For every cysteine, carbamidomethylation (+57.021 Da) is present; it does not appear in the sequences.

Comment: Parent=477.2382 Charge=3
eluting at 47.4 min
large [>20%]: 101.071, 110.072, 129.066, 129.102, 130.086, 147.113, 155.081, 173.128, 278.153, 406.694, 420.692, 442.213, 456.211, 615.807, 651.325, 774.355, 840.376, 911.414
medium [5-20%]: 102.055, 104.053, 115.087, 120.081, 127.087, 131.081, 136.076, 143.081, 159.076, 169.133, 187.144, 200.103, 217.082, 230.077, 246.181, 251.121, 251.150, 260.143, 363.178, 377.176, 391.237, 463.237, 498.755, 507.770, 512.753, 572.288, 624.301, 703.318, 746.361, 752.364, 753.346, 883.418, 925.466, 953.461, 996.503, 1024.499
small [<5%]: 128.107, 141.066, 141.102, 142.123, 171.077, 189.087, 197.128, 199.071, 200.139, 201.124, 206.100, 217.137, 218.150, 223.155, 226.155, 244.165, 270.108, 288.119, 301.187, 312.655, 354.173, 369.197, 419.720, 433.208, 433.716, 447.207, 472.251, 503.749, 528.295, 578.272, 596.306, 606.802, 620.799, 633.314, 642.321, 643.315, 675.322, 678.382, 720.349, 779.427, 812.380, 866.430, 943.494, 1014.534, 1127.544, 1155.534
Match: GAASEAGRAMHLMK
Reliability: almost certain
Modified residues: none
Molecular formula: C58H100N20O18S2
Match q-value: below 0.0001
Assigned peaks: 101.071 -> a2, 102.055 -> Imm-E, 104.053 -> Imm-M, 110.072 -> Imm-H, 115.087 -> int. AA-28, 129.066 -> b2, 129.102 -> y1-18, 130.086 -> y1-17, 131.081 -> int. AS-28, 141.066 -> int. AS-18, 143.081 -> int. AA, 147.113 -> y1, 159.076 -> int. AS, 189.087 -> int. SE-28, 199.071 -> int. SE-18, 200.103 -> b3, 217.082 -> int. SE, 223.155 -> int. HL-28, 251.150 -> int. HL, 260.143 -> y2-18, 270.108 -> int. ASE-18, 278.153 -> y2, 288.119 -> int. ASE, 391.237 -> y3, 472.251 -> y8^2, 507.770 -> y9^2, 528.295 -> y4, 572.288 -> y10^2, 606.802 -> y11-18^2, 615.807 -> y11^2, 651.325 -> y12^2, 943.494 -> y8, 1014.534 -> y9

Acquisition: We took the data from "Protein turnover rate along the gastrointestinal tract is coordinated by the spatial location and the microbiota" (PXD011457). The sample material stems from Mus musculus. Experimental condition: fraction: SAX fraction pH 11. Protein cleavage by trypsin. Method used for fragmentation: HCD.